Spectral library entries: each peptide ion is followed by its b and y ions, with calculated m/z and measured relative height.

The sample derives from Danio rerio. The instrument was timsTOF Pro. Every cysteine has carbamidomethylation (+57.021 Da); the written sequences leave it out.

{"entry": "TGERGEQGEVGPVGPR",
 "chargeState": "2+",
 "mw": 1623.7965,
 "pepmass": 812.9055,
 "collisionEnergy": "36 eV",
 "data": [[272.17,768,"y2"],[582.34,535,"y6"],[630.28,419,"b6"],[681.40,512,"y7"],[758.34,582,"b7"],[810.45,209,"y8"],[815.36,209,"b8"],[944.41,465,"b9"],[1100.50,442,"b11"],[1181.59,1000,"y12"],[1296.62,791,"b13"]]}

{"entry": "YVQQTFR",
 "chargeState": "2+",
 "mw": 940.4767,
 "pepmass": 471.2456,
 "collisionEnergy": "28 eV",
 "data": [[263.14,185,"b2"],[322.19,198,"y2"],[391.20,166,"b3"],[423.24,204,"y3"],[519.26,299,"b4"],[551.29,369,"y4"],[620.30,83,"b5"],[679.35,688,"y5"],[778.42,1000,"y6"]]}

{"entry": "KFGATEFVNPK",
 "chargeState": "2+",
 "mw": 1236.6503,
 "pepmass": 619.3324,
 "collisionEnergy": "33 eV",
 "data": [[244.17,430,"y2"],[276.17,387,"b2"],[333.19,409,"b3"],[358.21,774,"y3"],[404.23,452,"b4"],[457.28,1000,"y4"],[505.28,204,"b5"],[604.35,419,"y5"],[634.32,387,"b6"],[733.39,204,"y6"],[781.39,624,"b7"],[834.44,462,"y7"],[880.46,280,"b8"],[905.47,129,"y8"],[962.49,495,"y9"],[994.50,333,"b9"],[1091.55,97,"b10"],[1109.56,559,"y10"]]}

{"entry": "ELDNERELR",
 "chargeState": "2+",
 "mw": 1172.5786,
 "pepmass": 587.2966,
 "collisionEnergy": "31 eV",
 "data": [[243.13,783,"b2"],[288.20,1000,"y2"],[358.16,150,"b3"],[417.25,550,"y3"],[472.20,500,"b4"],[601.25,383,"b5"],[702.39,417,"y5"],[757.35,467,"b6"],[816.43,200,"y6"],[886.39,867,"b7"],[931.46,500,"y7"],[999.47,717,"b8"]]}

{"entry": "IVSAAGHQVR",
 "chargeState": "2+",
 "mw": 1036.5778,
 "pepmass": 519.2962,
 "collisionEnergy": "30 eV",
 "data": [[213.16,19,"b2"],[274.19,83,"y2"],[300.19,102,"b3"],[371.23,71,"b4"],[402.25,195,"y3"],[499.29,64,"b6"],[539.30,216,"y4"],[596.33,668,"y5"],[667.36,468,"y6"],[738.40,247,"y7"],[764.40,77,"b8"],[825.43,1000,"y8"],[863.47,71,"b9"],[924.50,172,"y9"]]}

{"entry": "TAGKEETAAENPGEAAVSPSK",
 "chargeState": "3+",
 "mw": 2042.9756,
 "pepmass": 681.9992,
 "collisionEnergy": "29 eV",
 "data": [[234.14,47,"y2"],[331.20,339,"y3"],[358.21,229,"b4"],[394.69,266,"b8 2+"],[418.23,354,"y4"],[430.21,312,"b9 2+"],[471.75,1000,"y10 2+"],[487.25,57,"b5"],[494.73,531,"b10 2+"],[517.30,208,"y5"],[528.77,354,"y11 2+"],[551.75,526,"b11 2+"],[588.34,417,"y6"],[593.29,281,"y12 2+"],[616.29,109,"b6"],[628.79,203,"b13 2+"],[659.37,250,"y7"],[664.33,318,"y14 2+"],[693.31,234,"b14 2+"],[717.34,47,"b7"],[728.83,214,"b15 2+"],[764.35,224,"b16 2+"],[788.38,344,"b8"],[788.41,359,"y8"],[813.88,172,"b17 2+"],[845.44,370,"y9"],[857.40,208,"b18 2+"],[859.42,203,"b9"],[936.45,255,"y19 2+"],[942.49,302,"y10"],[971.97,120,"y20 2+"],[988.46,260,"b10"],[1056.53,125,"y11"],[1102.50,156,"b11"],[1185.57,99,"y12"]]}

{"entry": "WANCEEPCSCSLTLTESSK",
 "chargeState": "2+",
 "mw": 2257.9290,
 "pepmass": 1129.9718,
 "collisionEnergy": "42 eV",
 "data": [[321.18,352,"y3"],[372.17,216,"b3"],[450.22,455,"y4"],[532.20,250,"b4"],[551.27,1000,"y5"],[661.24,170,"b5"],[664.35,341,"y6"],[765.40,534,"y7"],[790.28,341,"b6"],[965.51,341,"y9"],[1047.37,239,"b8"],[1212.58,102,"y11"],[1294.43,273,"b10"],[1469.66,307,"y13"]]}

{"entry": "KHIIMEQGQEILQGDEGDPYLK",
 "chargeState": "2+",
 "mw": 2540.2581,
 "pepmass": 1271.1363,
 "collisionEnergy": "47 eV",
 "data": [[266.16,167,"b2"],[379.25,833,"b3"],[423.26,136,"y3"],[492.33,742,"b4"],[520.31,364,"y4"],[623.37,576,"b5"],[692.36,364,"y6"],[752.41,530,"b6"],[821.40,1000,"y7"],[936.43,136,"y8"],[937.49,303,"b8"],[993.45,273,"y9"]]}

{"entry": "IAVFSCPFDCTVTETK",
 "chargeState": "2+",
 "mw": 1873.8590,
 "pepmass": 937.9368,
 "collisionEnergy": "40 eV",
 "data": [[284.20,490,"b3"],[377.20,216,"y3"],[431.27,1000,"b4"],[478.25,265,"y4"],[518.30,579,"b5"],[577.32,500,"y5"],[678.33,206,"b6"],[678.37,686,"y6"],[775.38,216,"b7"],[838.40,137,"y7"],[922.45,323,"b8"],[953.42,98,"y8"],[1100.49,412,"y9"],[1197.51,559,"b10"],[1197.55,206,"y10"],[1357.58,206,"y11"],[1444.61,431,"y12"]]}